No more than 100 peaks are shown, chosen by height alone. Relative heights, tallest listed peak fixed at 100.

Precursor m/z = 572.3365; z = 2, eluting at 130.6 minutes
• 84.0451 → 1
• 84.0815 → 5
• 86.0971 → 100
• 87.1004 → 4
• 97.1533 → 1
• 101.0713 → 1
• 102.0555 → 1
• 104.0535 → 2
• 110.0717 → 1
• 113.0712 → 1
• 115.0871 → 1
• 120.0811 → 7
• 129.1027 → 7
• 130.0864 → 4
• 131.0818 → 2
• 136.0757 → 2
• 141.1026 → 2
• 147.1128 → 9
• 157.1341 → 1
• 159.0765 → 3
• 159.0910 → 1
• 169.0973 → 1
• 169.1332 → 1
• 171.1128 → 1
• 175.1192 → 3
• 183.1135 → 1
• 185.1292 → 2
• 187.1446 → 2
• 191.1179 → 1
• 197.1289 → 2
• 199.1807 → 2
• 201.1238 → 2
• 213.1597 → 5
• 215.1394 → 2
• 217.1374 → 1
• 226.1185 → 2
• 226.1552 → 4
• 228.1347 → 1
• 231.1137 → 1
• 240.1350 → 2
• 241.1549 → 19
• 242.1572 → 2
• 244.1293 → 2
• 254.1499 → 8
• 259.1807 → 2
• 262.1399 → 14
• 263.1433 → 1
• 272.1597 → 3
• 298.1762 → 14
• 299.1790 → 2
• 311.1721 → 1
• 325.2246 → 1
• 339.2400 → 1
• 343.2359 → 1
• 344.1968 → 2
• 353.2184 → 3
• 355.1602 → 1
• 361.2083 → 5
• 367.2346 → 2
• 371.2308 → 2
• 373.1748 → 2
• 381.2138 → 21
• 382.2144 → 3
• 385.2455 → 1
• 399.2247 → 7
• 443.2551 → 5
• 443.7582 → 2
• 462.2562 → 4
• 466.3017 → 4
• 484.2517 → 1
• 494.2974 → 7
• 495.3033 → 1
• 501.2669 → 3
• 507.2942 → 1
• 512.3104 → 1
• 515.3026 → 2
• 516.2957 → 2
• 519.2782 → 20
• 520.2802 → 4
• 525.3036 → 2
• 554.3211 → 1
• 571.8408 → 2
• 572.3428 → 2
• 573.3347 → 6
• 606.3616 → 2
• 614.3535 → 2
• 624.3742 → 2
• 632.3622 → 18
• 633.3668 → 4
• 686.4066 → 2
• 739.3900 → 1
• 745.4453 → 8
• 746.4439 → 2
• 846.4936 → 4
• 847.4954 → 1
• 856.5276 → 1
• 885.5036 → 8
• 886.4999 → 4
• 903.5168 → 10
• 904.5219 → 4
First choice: (+27.99)-VIGTLLGTVDK - fairly high, 90%
Modifications: formylation on the N-terminus; Molecular formula: C51H90N12O17; Monoisotopic mass: 1142.6547 Da; Explained intensity: 81%; Observed mass: 1142.658 Da; Order not shown by the fragments: V1-I2
Fragment annotation: 84.0815 = immonium K-NH3; 86.0971 = immonium L/I; 87.1004 = immonium L/I 13C; 129.1027 = y1-H2O; 130.0864 = y1-NH3; 131.0818 = int(GT-CO); 147.1128 = y1; 159.0765 = int(GT); 171.1128 = int(IG); 183.1135 = int(TV-H2O); 187.1446 = int(TL-CO); 197.1289 = int(TL-H2O); 201.1238 = int(TV); 213.1597 = a2; 215.1394 = int(TL); 241.1549 = b2; 242.1572 = b2 13C; 244.1293 = y2-H2O; 254.1499 = int(IGT-H2O); 262.1399 = y2; 263.1433 = y2 13C; 272.1597 = int(IGT); 298.1762 = b3; 299.1790 = b3 13C; 361.2083 = y3; 371.2308 = a4; 373.1748 = int(GTVD); 381.2138 = b4-H2O; 382.2144 = b4-H2O 13C; 385.2455 = int(IGTL); 399.2247 = b4; 443.2551 = y9-H2O++; 443.7582 = y9-H2O++ 13C; 462.2562 = y4; 494.2974 = b5-H2O; 495.3033 = b5-H2O 13C; 501.2669 = y5-H2O; 512.3104 = b5; 519.2782 = y5; 520.2802 = y5 13C; 614.3535 = y6-H2O; 632.3622 = y6; 633.3668 = y6 13C; 745.4453 = y7; 746.4439 = y7 13C; 846.4936 = y8; 847.4954 = y8 13C; 885.5036 = y9-H2O; 886.4999 = y9-H2O 13C; 903.5168 = y9; 904.5219 = y9 13C

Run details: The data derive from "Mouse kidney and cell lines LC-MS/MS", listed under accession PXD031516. The sample was prepared from Mus musculus. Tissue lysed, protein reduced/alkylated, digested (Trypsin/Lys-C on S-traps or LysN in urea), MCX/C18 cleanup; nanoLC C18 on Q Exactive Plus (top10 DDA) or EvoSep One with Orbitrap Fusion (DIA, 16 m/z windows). Digestion of the proteins employed trypsin. These are HCD spectra.